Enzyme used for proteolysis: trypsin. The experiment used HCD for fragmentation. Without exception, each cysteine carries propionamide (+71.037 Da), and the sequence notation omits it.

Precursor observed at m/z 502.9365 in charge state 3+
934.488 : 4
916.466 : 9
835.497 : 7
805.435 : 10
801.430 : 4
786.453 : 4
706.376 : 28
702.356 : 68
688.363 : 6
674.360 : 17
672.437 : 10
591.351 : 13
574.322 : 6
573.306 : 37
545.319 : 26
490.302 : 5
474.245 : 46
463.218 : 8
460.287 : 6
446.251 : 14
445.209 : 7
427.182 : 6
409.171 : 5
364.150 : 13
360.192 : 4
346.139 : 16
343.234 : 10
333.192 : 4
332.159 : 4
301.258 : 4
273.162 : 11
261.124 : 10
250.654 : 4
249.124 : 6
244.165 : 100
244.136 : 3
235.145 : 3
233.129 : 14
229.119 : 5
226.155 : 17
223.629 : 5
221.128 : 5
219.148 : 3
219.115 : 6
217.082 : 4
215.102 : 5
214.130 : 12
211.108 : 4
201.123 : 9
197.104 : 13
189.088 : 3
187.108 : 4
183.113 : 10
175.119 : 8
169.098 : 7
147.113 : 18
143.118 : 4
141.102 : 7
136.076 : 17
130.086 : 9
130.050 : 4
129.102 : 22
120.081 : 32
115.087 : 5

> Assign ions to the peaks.
147.11: y1
244.17: y2
343.23: y3
490.30: y4
591.35: y5
706.38: y6
934.49: y8
214.13: b2
474.25: b4
702.36: b6
801.43: b7
129.10: y1-H2O
130.09: y1-NH3
226.16: y2-H2O
574.32: y5-NH3
688.36: y6-H2O
197.10: b2-NH3
446.25: a4
674.36: a6
187.11: VD-CO internal
189.09: DT-CO internal
201.12: VE-CO internal
211.11: VE-H2O internal
215.10: VD internal
217.08: DT internal
221.13: TF-CO internal
229.12: VE internal
233.13: PY-CO internal
249.12: TF internal
261.12: PY internal
346.14: DTF-H2O internal
360.19: PYV internal
364.15: DTF internal
463.22: VDTF internal
120.08: imm(F)
136.08: imm(Y)

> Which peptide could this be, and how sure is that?
GRPYVEVDTFVPK 0.99

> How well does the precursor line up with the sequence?
Calculated m/z: 502.9366; error: -0.1 ppm.

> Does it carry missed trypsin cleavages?
It has none.

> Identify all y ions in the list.
y1, y2, y3, y4, y5, y6 and y8.